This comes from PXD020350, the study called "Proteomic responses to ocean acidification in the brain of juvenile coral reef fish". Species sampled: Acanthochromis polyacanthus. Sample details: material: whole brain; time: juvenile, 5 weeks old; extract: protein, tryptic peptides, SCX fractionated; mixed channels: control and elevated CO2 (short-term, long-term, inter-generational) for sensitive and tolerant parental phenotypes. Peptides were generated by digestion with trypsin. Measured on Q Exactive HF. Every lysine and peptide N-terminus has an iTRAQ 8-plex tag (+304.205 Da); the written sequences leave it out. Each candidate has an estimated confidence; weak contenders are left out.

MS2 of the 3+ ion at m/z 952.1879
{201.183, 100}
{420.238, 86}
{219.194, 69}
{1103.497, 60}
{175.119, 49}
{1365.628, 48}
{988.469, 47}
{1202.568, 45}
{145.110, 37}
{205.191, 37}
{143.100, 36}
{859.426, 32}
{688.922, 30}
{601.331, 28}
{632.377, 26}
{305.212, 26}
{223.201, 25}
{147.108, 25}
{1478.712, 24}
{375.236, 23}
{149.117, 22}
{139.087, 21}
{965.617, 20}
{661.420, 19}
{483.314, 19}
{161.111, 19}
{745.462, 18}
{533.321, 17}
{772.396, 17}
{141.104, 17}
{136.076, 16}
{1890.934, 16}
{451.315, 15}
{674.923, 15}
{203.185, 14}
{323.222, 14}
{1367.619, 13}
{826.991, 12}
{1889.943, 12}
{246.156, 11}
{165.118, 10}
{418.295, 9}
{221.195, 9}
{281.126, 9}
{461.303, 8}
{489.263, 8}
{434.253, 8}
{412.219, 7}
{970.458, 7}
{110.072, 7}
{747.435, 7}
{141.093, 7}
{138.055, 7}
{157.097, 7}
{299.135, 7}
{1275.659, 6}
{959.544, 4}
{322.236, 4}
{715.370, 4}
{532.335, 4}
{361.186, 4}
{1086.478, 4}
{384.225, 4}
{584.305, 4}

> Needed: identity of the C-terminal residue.
R = arginine.

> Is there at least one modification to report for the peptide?
Modifications to report: none.

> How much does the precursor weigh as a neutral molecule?
Taking the proton mass 1.00728 off the m/z and then multiplying by 3 gives 2853.542 Da.

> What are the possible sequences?
DLKPSNILYVDESGNPESIR
Conf.: 99%

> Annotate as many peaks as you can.
b1 at 420.238 | y10 at 1103.497 | y1 at 175.119 | y12 at 1365.628 | y9 at 988.469 | y11 at 1202.568 | y8 at 859.426 | b7++ at 688.922 | y5 at 601.331 | b6++ at 632.377 | cleaved tag at 305.212 | y13 at 1478.712 | y3 at 375.236 | b3 at 965.617 | b3++ at 483.314 | b8++ at 745.462 | b2 at 533.321 | y7 at 772.396 | imm Y at 136.076 | y17 M+1 at 1890.934 | b9++ at 826.991 | y17 at 1889.943 | internal PSN-H2O at 281.126 | internal PSNI at 412.219 | y9-H2O at 970.458 | internal PSN at 299.135 | b18-NH3++ at 1275.659 | y6 at 715.370 | y10-NH3 at 1086.478 | y5-NH3 at 584.305

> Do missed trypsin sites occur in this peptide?
The peptide contains none.

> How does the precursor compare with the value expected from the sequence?
The expected m/z is 952.1851, making the error +3.0 ppm.